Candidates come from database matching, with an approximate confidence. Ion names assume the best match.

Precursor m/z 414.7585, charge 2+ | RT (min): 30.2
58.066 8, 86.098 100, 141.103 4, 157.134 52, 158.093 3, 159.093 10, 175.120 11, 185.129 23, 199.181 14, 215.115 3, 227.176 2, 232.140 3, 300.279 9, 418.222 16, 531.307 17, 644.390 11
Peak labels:
175.120 y1 +R
232.140 y2 +G
418.222 y3 +W
531.307 y4 +L
644.390 y5 +L
185.129 b2 +AL
158.093 y1-NH3
215.115 y2-NH3
157.134 a2
199.181 internal LL-CO
227.176 internal LL
86.098 Imm-L/I
159.093 Imm-W
Candidates:
#1 ALLLWGR (confident, 99%)
PTMs: none | Elemental formula: C40H65N11O8 | Theoretical neutral mass: 827.5018 Da | Error: +0.8 ppm | Intensity explained: 93% | Source protein: Heat shock protein 75 kDa, mitochondrial (TRAP1, Q12931) | Location: 7-13 | Protein's organism: Homo sapiens | Precursor neutral mass: 827.502 Da | Residues the ladder does not order: A1-L2

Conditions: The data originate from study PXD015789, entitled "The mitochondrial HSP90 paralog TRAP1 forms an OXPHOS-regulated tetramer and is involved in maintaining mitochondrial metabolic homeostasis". Species sampled: Homo sapiens. Sample details: strain: HEK293T; material: mitochondrial lysate pull-down; treatment: bait: TRAP1 E115A/R402A (low ATPase). Digestion of the proteins employed trypsin. Run on Q Exactive, fragmented with HCD.